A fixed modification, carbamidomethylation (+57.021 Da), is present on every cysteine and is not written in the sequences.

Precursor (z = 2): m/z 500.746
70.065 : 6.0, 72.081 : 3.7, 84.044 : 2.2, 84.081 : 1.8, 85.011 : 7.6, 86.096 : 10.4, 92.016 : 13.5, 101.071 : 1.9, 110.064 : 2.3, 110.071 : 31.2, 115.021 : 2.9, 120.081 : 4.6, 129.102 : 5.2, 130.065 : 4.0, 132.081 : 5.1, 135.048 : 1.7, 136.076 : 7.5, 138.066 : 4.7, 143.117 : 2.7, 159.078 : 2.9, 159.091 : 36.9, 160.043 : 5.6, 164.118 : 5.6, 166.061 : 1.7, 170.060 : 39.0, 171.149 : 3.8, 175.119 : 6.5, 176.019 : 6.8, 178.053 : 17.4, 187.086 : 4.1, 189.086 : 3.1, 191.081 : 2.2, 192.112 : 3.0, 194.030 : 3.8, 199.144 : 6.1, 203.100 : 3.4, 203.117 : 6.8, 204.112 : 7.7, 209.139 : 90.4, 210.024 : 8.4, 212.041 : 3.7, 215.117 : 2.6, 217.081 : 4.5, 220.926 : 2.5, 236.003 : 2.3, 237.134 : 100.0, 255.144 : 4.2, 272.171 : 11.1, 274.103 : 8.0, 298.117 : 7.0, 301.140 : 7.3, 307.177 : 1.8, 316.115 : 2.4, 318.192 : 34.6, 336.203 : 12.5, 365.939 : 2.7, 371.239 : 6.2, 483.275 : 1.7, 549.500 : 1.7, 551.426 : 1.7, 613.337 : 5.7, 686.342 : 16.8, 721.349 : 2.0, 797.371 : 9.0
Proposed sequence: WQGEEVPR
Estimated confidence: 65%
Assigned peaks: imm(P) = 70.065, imm(V) = 72.081, imm(E-H2O) = 84.044, imm(Q) = 101.071, imm(W) = 159.091, y1 = 175.119, y2-NH3 = 255.144, y2 = 272.171, b2-NH3 = 298.117, y3 = 371.239, y6 = 686.342, y7-NH3 = 797.371

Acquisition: The sample was obtained from Mus musculus. The study examines how loss of the IQ-motif protein IQCN causes sperm head defects and fertilization failure. Calmodulin was immunoprecipitated from testes of wild-type and Iqcn knockout mice (two per group) and co-precipitated proteins were quantified label-free by LC-MS to find calmodulin-binding proteins altered by IQCN loss. Protease: trypsin. Note that the instrument was Q Exactive HF. Fragments with a clear isotope pattern were recalculated as singly charged ions.